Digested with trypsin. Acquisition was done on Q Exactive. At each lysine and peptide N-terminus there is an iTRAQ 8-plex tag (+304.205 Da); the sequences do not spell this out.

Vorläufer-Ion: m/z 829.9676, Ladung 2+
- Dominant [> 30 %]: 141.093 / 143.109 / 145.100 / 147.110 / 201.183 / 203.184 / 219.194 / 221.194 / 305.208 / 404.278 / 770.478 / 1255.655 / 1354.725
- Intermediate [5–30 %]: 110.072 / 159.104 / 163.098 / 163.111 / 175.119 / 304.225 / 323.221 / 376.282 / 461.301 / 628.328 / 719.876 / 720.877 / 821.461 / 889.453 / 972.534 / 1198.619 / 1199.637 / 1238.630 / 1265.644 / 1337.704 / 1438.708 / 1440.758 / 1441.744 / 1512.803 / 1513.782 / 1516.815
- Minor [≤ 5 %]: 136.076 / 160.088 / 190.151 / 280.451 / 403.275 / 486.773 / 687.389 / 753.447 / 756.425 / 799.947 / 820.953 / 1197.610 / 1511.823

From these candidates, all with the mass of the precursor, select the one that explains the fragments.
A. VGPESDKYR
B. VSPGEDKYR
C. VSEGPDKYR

Which one? A, VGPESDKYR.

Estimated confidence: very high
Marked peaks: {"Y immonium": 136.076, "y1": 175.119, "whole tag": 305.208, "a1": 376.282, "b1": 404.278, "b2": 461.301, "y5^2": 486.773, "y8^2": 628.328, "b4": 687.389, "y3-NH3": 753.447, "b5-H2O": 756.425, "y3": 770.478, "p-H2O^2": 820.953, "p-NH3^2": 821.461, "b6": 889.453, "y5": 972.534, "y7": 1198.619, "y8-NH3": 1238.630, "y8": 1255.655}